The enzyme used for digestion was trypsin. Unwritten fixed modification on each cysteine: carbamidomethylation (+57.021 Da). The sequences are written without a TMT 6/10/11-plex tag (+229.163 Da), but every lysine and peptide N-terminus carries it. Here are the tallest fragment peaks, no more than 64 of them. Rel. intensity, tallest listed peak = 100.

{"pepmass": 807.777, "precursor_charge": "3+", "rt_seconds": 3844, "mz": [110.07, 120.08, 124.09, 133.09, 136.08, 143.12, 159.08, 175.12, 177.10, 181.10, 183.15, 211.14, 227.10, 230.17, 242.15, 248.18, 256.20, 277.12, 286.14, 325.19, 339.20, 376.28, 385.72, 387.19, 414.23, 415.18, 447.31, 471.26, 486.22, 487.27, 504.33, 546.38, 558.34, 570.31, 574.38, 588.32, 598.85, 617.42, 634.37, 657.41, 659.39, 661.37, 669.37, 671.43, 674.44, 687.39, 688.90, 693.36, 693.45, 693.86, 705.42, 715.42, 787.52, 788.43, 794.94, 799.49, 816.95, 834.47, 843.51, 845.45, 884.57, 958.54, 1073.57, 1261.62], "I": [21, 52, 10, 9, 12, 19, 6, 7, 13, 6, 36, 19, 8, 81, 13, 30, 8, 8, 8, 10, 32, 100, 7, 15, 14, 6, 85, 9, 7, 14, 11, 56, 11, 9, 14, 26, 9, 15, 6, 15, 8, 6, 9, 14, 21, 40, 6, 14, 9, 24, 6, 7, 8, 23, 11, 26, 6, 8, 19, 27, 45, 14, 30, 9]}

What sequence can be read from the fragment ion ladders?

For precursor m/z 807.777 and charge 3+: neutral mass 2420.309 Da.

Take water plus a proton (19.018) as the start and read the y series from the C-terminus:
y1 376.28: +357.26 = K(+229.16)
y2 447.31: +71.03 = A
y3 546.38: +99.07 = V
y4 674.44: +128.06 = Q
y5 787.52: +113.08 = L/I
y6 884.57: +97.05 = P
From the final y ion to the full peptide (MH+): 1536.75 = an unread stretch

b ladder as read from the N-terminus, with a proton (1.007) as the base:
b? 487.27: +486.26 = possibly A + W, or C(+57.02) + P, or E + Q, after taking off the terminal +229.16
b? 588.32: +101.05 = T
b? 687.39: +99.07 = V
b? 788.43: +101.04 = T
b? 845.45: +57.02 = G
b? 958.54: +113.09 = L/I
b? 1073.57: +115.03 = D
b? 1261.62: +188.05 = possibly G + M

Given the precursor mass, the b ion at 1261.62 and the y ion at 884.57 break bonds that are 276.13 apart: possibly L/I + Y

Combined: (486.26 Da)TVTGLD(188.05 Da)(276.13 Da)PLQVAK. These steps give only the mass of each gap. Mass does not tell L from I, so L stands for either.

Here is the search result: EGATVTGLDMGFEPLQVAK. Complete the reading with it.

486.26 Da is [TMT6plex]-EGA, whose residues add up to 486.264.
188.05 Da is MG, whose residues add up to 188.062.
276.13 Da is FE, whose residues add up to 276.111.
The whole peptide comes to 2420.303 Da, against 2420.309 measured.

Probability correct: 0.99
Annotated peaks:
y1: 376.28
y2: 447.31
y3: 546.38
y4: 674.44
y5: 787.52
y6: 884.57
b3: 487.27
b4: 588.32
b5: 687.39
b6: 788.43
b7: 845.45
b8: 958.54
b9: 1073.57
b11: 1261.62
y4-NH3: 657.41
b4-H2O: 570.31
b5-H2O: 669.37
a5: 659.39
internal TG: 159.08
internal PL-CO: 183.15
internal PL: 211.14
internal EP: 227.10
internal LQ: 242.15
internal FE: 277.12
internal GLD: 286.14
internal PLQ: 339.20
internal TGLD: 387.19
imm(F): 120.08
intact tag: 230.17